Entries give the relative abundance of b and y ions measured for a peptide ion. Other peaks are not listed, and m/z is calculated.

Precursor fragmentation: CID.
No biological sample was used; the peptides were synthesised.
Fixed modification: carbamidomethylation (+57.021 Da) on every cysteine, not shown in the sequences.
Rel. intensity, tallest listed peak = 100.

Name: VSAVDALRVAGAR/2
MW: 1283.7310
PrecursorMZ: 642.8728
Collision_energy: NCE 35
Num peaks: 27
246.156 1 y(2)
258.145 4 b(3)
303.178 5 y(3)
357.213 4 b(4)
371.738 2 y(7)++
374.215 10 y(4)
407.256 100 y(8)++
456.269 5 b(9)++
464.770 7 y(9)++
472.240 2 b(5)
473.283 18 y(5)
514.304 3 y(10)++
520.298 2 b(11)++
543.277 3 b(6)
549.823 5 y(11)++
555.817 1 b(12)++
593.339 8 y(12)++
629.384 4 y(6)
656.361 1 b(7)
742.468 1 y(7)
812.462 8 b(8)
813.505 7 y(8)
911.531 31 b(9)
928.532 3 y(9)
982.568 7 b(10)
1039.589 5 b(11)
1110.627 19 b(12)

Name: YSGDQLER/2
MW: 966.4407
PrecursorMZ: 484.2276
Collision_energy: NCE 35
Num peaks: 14
175.119 6 y(1)
251.103 28 b(2)
304.162 9 y(2)
359.180 2 y(6)++
402.696 3 y(7)++
417.246 10 y(3)
423.151 10 b(4)
545.304 13 y(4)
551.210 3 b(5)
660.331 6 y(5)
664.294 3 b(6)
717.353 100 y(6)
793.336 5 b(7)
804.385 26 y(7)

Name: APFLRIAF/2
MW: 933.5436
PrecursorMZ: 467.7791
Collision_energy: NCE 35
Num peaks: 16
166.086 20 y(1)
169.097 7 b(2)
237.123 7 y(2)
316.166 7 b(3)
350.207 10 y(3)
383.734 34 y(6)++
385.240 53 b(7)++
429.250 5 b(4)
432.261 100 y(7)++
506.309 16 y(4)
585.351 7 b(5)
619.393 18 y(5)
698.435 14 b(6)
766.461 43 y(6)
769.472 34 b(7)
863.514 2 y(7)

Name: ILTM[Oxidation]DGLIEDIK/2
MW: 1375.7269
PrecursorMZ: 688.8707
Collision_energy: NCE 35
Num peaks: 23
227.175 6 b(2)
260.197 14 y(2)
328.223 4 b(3)
375.224 9 y(3)
475.258 3 b(4)
504.266 27 y(4)
525.263 2 y(9)++
575.787 100 y(10)++
590.285 10 b(5)
617.350 20 y(5)
632.329 19 y(11)++
647.307 3 b(6)
730.435 5 y(6)
760.391 6 b(7)
787.456 23 y(7)
873.475 12 b(8)
902.483 29 y(8)
1002.518 6 b(9)
1049.518 17 y(9)
1117.545 15 b(10)
1150.566 55 y(10)
1230.629 7 b(11)
1263.650 1 y(11)

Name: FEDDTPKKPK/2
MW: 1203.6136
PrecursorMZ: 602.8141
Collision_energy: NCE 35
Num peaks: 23
244.166 44 y(2)
277.118 54 b(2)
299.208 4 y(5)++
349.732 10 y(6)++
372.261 31 y(3)
392.145 33 b(3)
407.245 12 y(7)++
417.187 1 b(7)++
464.759 70 y(8)++
481.235 2 b(8)++
500.355 9 y(4)
507.172 56 b(4)
529.761 32 b(9)++
597.408 20 y(5)
608.220 8 b(5)
698.456 75 y(6)
705.273 5 b(6)
813.483 37 y(7)
833.368 11 b(7)
928.510 67 y(8)
961.463 100 b(8)
1057.552 5 y(9)
1058.515 11 b(9)

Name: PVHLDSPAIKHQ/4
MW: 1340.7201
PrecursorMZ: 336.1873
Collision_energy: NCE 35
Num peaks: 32
138.082 4 y(3)+++
142.571 1 y(2)++
147.076 25 y(1)
167.597 6 b(3)++
197.128 2 b(2)
224.139 3 b(4)++
231.806 3 y(6)+++
263.161 5 y(4)++
281.653 46 b(5)++
284.135 12 y(2)
298.679 3 y(5)++
325.169 52 b(6)++
347.206 24 y(6)++
353.538 1 b(10)+++
373.695 27 b(7)++
382.540 19 y(10)+++
390.722 36 y(7)++
399.224 100 b(11)+++
409.214 32 b(8)++
412.230 20 y(3)
415.563 51 y(11)+++
447.271 6 b(4)
448.235 61 y(8)++
465.756 2 b(9)++
504.777 14 y(9)++
525.314 10 y(4)
529.803 5 b(10)++
562.298 7 b(5)
596.352 4 y(5)
649.330 10 b(6)
693.404 1 y(6)
930.504 2 b(9)

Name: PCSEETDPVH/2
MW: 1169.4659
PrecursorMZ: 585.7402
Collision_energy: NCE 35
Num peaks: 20
255.145 3 y(2)
258.091 20 b(2)
284.640 2 y(5)++
345.123 6 b(3)
352.198 65 y(3)
413.682 3 y(7)++
457.199 6 y(8)++
467.225 10 y(4)
474.165 18 b(4)
537.214 21 y(9)++
568.273 81 y(5)
603.208 16 b(5)
697.315 17 y(6)
704.256 6 b(6)
819.283 100 b(7)
826.358 11 y(7)
913.390 75 y(8)
916.335 2 b(8)
1015.404 67 b(9)
1073.420 15 y(9)

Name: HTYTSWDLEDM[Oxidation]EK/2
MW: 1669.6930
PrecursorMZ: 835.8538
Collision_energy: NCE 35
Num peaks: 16
423.191 18 y(3)
538.218 18 y(4)
667.260 9 y(5)
716.800 9 y(11)++
776.336 18 b(6)
780.344 45 y(6)
891.363 36 b(7)
895.371 27 y(7)
1081.451 27 y(8)
1133.490 18 b(9)
1168.483 36 y(9)
1248.517 27 b(10)
1269.530 45 y(10)
1432.594 100 y(11)
1524.595 9 b(12)
1533.641 27 y(12)

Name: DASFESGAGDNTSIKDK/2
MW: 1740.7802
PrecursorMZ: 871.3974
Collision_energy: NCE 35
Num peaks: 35
262.140 12 y(2)
390.235 24 y(3)
489.249 5 y(9)++
503.319 10 y(4)
524.767 2 y(10)++
550.214 12 b(5)
553.278 7 y(11)++
590.351 20 y(5)
596.794 10 y(12)++
637.246 10 b(6)
661.315 17 y(13)++
691.398 22 y(6)
694.268 5 b(7)
734.849 22 y(14)++
740.831 5 b(15)++
765.305 32 b(8)
778.365 61 y(15)++
798.345 15 b(16)++
805.441 100 y(7)
813.884 93 y(16)++
822.326 10 b(9)
920.468 17 y(8)
937.353 17 b(10)
977.490 61 y(9)
1048.527 29 y(10)
1051.396 5 b(11)
1105.548 44 y(11)
1152.444 5 b(12)
1192.580 83 y(12)
1239.476 7 b(13)
1321.623 20 y(13)
1352.560 7 b(14)
1468.691 5 y(14)
1480.655 5 b(15)
1595.682 12 b(16)

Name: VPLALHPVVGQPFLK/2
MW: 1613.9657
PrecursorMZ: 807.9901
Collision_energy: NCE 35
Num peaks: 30
260.197 2 y(2)
381.250 4 b(4)
494.334 8 b(5)
504.318 16 y(4)
556.335 3 b(11)++
561.327 6 y(10)++
604.861 5 b(12)++
617.869 2 y(11)++
631.393 43 b(6)
632.377 11 y(5)
653.388 9 y(12)++
678.395 4 b(13)++
689.398 10 y(6)
709.930 5 y(13)++
728.445 3 b(7)
734.937 3 b(14)++
758.456 16 y(14)++
788.466 5 y(7)
827.514 3 b(8)
887.535 4 y(8)
926.582 8 b(9)
983.604 2 b(10)
984.588 100 y(9)
1111.662 21 b(11)
1121.647 34 y(10)
1234.731 6 y(11)
1305.768 4 y(12)
1355.783 4 b(13)
1418.852 2 y(13)
1468.867 4 b(14)

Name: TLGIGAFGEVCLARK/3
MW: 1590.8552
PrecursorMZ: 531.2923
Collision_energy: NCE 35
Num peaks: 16
187.629 1 y(3)++
215.139 11 b(2)
272.160 3 b(3)
385.245 5 b(4)
438.242 1 y(7)++
466.753 5 y(8)++
513.303 15 b(6)
540.287 5 y(9)++
604.316 21 y(11)++
660.372 5 b(7)
660.858 3 y(12)++
689.369 100 y(13)++
717.393 3 b(8)
746.434 4 y(6)
932.498 2 y(8)
1079.567 2 y(9)